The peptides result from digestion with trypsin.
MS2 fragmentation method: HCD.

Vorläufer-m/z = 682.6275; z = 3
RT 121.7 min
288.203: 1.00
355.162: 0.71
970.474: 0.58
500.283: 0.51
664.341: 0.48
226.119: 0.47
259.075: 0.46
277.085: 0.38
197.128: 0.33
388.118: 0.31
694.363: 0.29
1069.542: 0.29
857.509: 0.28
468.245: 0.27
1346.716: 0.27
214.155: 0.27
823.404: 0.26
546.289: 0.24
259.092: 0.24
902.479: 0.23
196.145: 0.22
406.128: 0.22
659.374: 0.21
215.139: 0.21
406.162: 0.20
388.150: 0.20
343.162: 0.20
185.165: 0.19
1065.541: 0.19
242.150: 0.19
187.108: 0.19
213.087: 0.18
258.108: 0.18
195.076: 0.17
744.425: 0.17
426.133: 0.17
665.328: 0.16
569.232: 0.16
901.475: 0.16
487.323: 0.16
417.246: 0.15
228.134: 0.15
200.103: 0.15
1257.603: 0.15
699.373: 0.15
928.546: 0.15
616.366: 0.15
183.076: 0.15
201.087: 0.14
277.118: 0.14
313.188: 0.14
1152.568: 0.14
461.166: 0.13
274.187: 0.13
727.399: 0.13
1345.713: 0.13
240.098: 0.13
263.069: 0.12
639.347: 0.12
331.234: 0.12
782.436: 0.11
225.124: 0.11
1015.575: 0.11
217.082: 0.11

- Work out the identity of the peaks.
  183.08 is b2-H2O+; 201.09 is b2+; 288.20 is y2+; 426.13 is int YDM[Oxidation]; 461.17 is b4-H2O+; 500.28 is y4+; 694.36 is y6+; 823.40 is y7+; 970.47 is y8+; 1069.54 is y9+; 1257.60 is y11+

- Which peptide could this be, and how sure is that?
  EAYDM[Oxidation]YGMVFEGHPDLR - 90% / EAYDMYGM[Oxidation]VFEGHPDLR - 5%
Too few site-determining ions to place the modification firmly.
Another precursor seems to contribute: ANEEM[Oxidation]AAAINSALQEGVALK (3+), giving 331.23 is y3+; 487.32 is y5+; 616.37 is y6+; 744.43 is y7+; 857.51 is y8+; 928.55 is y9+; 1015.58 is y10+